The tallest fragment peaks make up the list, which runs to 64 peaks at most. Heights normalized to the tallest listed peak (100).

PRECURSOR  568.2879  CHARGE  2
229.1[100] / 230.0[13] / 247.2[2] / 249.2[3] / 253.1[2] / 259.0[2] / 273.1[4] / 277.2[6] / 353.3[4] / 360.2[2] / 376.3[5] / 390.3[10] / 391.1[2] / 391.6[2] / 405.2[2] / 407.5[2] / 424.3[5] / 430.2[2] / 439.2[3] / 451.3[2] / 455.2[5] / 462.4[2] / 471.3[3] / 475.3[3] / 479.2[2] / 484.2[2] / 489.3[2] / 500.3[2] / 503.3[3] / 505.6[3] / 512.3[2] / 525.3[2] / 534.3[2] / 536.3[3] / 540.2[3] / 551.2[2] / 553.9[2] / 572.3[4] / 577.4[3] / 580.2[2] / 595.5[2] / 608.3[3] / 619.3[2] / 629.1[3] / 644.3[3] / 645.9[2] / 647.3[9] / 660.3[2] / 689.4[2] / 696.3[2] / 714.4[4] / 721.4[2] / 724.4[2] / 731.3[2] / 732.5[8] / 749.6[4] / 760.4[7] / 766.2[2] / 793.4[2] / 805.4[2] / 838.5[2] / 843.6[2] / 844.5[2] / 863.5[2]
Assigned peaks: y2 (229.1), a2 (249.2), b2 (277.2), y3 (376.3), b3 (390.3), a4 (475.3), b4 (503.3), b6 (689.4), a7 (732.5), b7 (760.4)
Putative peptide: M(+15.99)ELIDAAFPL
Reliability: 0.99
Modifications: oxidation on M1; Theoretical neutral mass: 1134.5631 Da; Bond coverage: 6 of 9; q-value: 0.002; Precursor neutral mass: 1134.561 Da; Peptide ends: one end was not made by the enzyme

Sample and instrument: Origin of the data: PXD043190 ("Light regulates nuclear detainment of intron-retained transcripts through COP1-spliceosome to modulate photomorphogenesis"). The sample originates from Arabidopsis thaliana. Experimental condition: genotype: DCS4 overexpression (Flag tag); treatment: immunoprecipitation bait DCS4 (Flag tag). The sample was digested using trypsin. Instrument: Orbitrap Fusion, HCD. MS2 resolution: low (0.5 m/z tolerance).